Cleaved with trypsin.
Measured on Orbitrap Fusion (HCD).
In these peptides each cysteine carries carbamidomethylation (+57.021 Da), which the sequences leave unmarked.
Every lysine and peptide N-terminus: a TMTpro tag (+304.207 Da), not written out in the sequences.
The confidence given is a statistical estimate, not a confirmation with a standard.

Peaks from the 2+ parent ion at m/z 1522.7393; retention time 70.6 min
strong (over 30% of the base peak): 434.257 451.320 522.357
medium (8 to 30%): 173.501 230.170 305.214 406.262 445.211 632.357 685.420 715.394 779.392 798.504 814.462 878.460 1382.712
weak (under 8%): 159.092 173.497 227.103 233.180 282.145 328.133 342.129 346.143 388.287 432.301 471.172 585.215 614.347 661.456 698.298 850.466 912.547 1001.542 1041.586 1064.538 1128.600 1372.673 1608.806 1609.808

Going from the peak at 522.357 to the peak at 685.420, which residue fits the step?
The two peaks differ by 163.063; this matches tyrosine (Y), residue mass 163.063.

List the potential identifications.
EPTM[+15.9949]VWQEDPEPEDENLYAK
Estimated confidence: 0.99

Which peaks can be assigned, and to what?
451.320 -> y1+, 522.357 -> y2+, 685.420 -> y3+, 798.504 -> y4+, 912.547 -> y5+, 1041.586 -> y6+, 1382.712 -> y9+, 1608.806 -> y11+, 434.257 -> b1+, 632.357 -> b3+, 779.392 -> b4+, 878.460 -> b5+, 1064.538 -> b6+, 614.347 -> b3-H2O+, 715.394 -> b4-CH4SO+, 814.462 -> b5-CH4SO+, 1128.600 -> b7-CH4SO+, 1372.673 -> b9-CH4SO+, 406.262 -> a1+, 850.466 -> a5+, 227.103 -> int PE, 328.133 -> int PTM[+15.9949]-H2O, 342.129 -> int EDP, 346.143 -> int PTM[+15.9949], 445.211 -> int PTM[+15.9949]V, 471.172 -> int EDPE, 585.215 -> int PEDEN, 698.298 -> int PEDENL, 159.092 -> imm(W), 305.214 -> intact tag, 1609.808 -> y11+ M+1